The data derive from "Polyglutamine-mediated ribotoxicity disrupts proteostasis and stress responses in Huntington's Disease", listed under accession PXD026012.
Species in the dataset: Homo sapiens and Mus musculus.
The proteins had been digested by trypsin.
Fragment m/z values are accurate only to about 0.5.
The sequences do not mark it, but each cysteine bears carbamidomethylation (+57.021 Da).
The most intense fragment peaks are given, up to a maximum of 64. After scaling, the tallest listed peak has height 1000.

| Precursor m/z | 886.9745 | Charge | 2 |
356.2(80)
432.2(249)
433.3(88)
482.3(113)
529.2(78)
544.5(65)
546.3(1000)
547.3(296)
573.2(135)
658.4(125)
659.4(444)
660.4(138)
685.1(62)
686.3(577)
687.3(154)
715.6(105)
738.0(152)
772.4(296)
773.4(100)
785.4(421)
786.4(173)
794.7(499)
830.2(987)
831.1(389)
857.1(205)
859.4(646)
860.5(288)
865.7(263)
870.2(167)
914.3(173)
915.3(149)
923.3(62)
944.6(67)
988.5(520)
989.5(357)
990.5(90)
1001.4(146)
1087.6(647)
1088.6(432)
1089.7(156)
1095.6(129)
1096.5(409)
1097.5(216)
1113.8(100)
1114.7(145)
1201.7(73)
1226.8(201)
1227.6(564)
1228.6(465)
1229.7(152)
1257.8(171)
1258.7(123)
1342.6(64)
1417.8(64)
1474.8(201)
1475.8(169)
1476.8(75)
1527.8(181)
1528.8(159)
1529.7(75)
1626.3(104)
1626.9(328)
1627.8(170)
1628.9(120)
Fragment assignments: y_3 432.2, y_4 546.3, y_5 659.4, y_6 772.4, y_7 859.4, y_8 988.5, y_9 1087.6, y_9(2+) 544.5, y_11 1257.8, y_12 1417.8, y_13 1474.8, y_13(2+) 738.0, y_14(2+) 794.7, y_15(2+) 830.2, b_4 356.2, b_6 573.2, b_7 686.3, b_8 785.4, b_9 914.3, b_10 1001.4, b_11 1114.7, b_12 1227.6, b_14 1527.8, b_15 1626.9, y_4-NH3 529.2, b_11-H2O 1096.5, a_7 658.4, y_3 isotope 433.3, y_4 isotope 547.3, y_5 isotope 660.4, b_7 isotope 687.3, y_6 isotope 773.4, b_8 isotope 786.4, y_7 isotope 860.5, y_8 isotope 989.5, y_9 isotope 1088.6, b_11-H2O isotope 1097.5, b_12 isotope 1228.6, y_11 isotope 1258.7, y_13 isotope 1475.8, b_14 isotope 1528.8, b_15 isotope 1627.8
Putative peptide: [+43.0058]-AAIGCGIVESILNWVK
Match confidence: 0.90
Molecular formula: C79H129N21O23S
Share of listed intensity explained: 81%
Measured neutral mass: 1771.934 Da
Stretches of unproven order: none